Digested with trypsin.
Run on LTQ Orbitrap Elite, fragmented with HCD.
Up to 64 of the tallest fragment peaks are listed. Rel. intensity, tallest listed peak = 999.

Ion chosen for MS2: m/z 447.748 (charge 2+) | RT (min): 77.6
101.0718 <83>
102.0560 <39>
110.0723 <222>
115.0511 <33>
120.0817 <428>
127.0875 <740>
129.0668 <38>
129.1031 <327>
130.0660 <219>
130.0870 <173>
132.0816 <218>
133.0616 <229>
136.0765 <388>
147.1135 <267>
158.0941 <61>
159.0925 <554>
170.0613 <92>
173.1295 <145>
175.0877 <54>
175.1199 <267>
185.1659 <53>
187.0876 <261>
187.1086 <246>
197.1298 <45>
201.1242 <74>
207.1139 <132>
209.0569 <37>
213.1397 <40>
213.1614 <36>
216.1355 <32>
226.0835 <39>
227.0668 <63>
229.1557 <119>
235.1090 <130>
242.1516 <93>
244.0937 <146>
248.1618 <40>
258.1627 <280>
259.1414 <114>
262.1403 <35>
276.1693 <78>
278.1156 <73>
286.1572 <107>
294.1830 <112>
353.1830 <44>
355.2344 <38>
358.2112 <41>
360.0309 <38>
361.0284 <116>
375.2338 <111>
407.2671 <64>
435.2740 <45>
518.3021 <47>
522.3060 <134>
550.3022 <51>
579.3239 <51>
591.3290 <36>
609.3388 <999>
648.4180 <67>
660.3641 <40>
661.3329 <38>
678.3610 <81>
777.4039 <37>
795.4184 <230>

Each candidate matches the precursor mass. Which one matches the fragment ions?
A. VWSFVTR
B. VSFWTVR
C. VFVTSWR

The answer is A, VWSFVTR. In terms of matched b and y ions, the counts are 7 for A, 4 for B and 2 for C.

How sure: firm
Explained peaks: 120.0817 [Imm-F] | 158.0941 [y1-NH3+] | 159.0925 [Imm-W] | 175.1199 [y1+] | 258.1627 [a2+] | 259.1414 [y2-NH3+] | 276.1693 [y2+] | 286.1572 [b2+] | 358.2112 [y3-NH3+] | 375.2338 [y3+] | 522.3060 [y4+] | 591.3290 [y5-H2O+] | 609.3388 [y5+] | 777.4039 [y6-H2O+] | 795.4184 [y6+]